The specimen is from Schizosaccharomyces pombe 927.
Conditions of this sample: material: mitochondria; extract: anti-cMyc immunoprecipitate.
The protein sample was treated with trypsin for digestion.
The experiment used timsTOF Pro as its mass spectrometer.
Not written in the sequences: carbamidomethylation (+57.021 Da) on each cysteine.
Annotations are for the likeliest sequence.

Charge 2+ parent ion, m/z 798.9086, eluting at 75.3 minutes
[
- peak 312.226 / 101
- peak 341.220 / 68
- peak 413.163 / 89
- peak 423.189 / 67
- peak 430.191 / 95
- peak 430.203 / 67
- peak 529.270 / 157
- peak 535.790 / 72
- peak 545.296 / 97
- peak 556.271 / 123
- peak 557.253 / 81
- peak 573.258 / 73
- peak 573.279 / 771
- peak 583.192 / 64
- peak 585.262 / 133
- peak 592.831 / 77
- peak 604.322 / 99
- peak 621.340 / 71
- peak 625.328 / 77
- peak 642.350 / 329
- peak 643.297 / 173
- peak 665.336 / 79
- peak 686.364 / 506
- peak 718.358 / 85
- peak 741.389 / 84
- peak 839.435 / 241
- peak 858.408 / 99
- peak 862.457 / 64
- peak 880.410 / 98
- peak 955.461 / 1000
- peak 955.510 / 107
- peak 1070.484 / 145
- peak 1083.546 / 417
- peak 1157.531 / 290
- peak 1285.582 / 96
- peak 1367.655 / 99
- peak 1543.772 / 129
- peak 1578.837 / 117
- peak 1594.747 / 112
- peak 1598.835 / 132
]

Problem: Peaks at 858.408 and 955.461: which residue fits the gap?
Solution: The difference is 97.053, which corresponds to proline (P), residue mass 97.053.

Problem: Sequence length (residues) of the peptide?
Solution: The peptide has 14 residues.

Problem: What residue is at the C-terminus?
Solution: Arginine, i.e. R.

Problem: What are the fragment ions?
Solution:
* 573.28 = y4
* 686.36 = y5
* 858.41 = y7
* 955.46 = y8
* 1070.48 = y9
* 1157.53 = y10
* 1285.58 = y11
* 643.30 = y11^2
* 312.23 = b3
* 642.35 = b6
* 625.33 = b6-17
* 341.22 = internal-LVQ
* 430.19 = internal-VQSD

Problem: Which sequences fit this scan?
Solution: {"VLVQSDPGDLPWDR": "99%"}

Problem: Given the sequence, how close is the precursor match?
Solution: The expected m/z is 798.9045, making the error +5.2 ppm.

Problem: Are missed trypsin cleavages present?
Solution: No, none.

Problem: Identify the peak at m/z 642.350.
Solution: Ion b6 is the peak at m/z 642.350: the first 6 residues (VLVQSD), charge 1+.

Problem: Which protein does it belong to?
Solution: Palmitoyltransferase PFA5 (pfa-5, Q9C0W9), residues 249 to 262.